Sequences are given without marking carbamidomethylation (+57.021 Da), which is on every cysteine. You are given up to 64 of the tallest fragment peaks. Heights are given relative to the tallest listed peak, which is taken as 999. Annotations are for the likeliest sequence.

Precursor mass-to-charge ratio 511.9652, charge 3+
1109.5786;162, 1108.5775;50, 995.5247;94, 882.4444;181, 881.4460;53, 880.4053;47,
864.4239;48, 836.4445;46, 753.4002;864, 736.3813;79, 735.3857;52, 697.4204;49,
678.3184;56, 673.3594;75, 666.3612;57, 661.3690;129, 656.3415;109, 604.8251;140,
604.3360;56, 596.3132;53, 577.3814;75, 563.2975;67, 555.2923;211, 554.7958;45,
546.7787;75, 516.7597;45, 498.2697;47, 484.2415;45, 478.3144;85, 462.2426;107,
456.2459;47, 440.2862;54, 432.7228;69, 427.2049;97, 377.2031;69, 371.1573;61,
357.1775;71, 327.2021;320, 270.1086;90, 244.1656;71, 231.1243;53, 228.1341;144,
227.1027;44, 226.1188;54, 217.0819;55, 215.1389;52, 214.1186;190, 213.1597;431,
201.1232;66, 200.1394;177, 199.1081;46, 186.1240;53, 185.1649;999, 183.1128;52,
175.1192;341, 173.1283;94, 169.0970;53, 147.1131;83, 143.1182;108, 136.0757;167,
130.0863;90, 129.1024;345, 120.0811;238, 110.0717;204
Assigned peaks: {"110.07": "H immonium", "175.12": "y_1", "185.16": "a_2", "186.12": "internal-VN-28", "199.11": "internal-PT", "200.14": "internal-NL-28", "213.16": "b_2", "214.12": "internal-VN", "227.10": "internal-Q[Deamidated]P", "228.13": "internal-NL", "327.20": "internal-IVN", "357.18": "internal-NLQ[Deamidated]", "377.20": "y_6^2", "427.20": "y_3", "432.72": "y_7-18^2", "440.29": "internal-IVNL", "456.25": "internal-VNLQ[Deamidated]", "498.27": "y_8^2", "546.78": "y_9-17^2", "555.29": "y_4", "596.31": "y_10-17^2", "604.83": "y_10^2", "656.34": "y_5", "661.37": "y_11^2", "735.39": "y_6-18", "736.38": "y_6-17", "753.40": "y_6", "864.42": "y_7-18", "882.44": "y_7", "995.52": "y_8", "1109.58": "y_9"}
Peptide: LVIVNLQ[Deamidated]PTKHDR, 0.98
PTMs: deamidation on Q7 | Share of listed intensity explained: 68% | Backbone bonds with an ion: 10 of 12 | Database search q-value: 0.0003 | Protein: NAD-dependent protein deacylase sirtuin-6 (SIRT6, Q8N6T7) | Location: 236-248 | Neutral mass: 1532.874 Da | Residues whose order the peaks leave open: L1-V2, H11-D12

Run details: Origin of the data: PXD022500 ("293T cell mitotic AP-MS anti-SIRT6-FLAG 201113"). Species sampled: Homo sapiens. Experimental condition: strain: HEK293T; material: cells; treatment: paclitaxel (mitotic arrest); time: mitosis; medium: DMEM with 10% fetal bovine serum; extract: anti-FLAG immunoprecipitation, in-gel digest. Protease for the digest: trypsin. Precursors were fragmented using HCD; instrument: Q Exactive HF.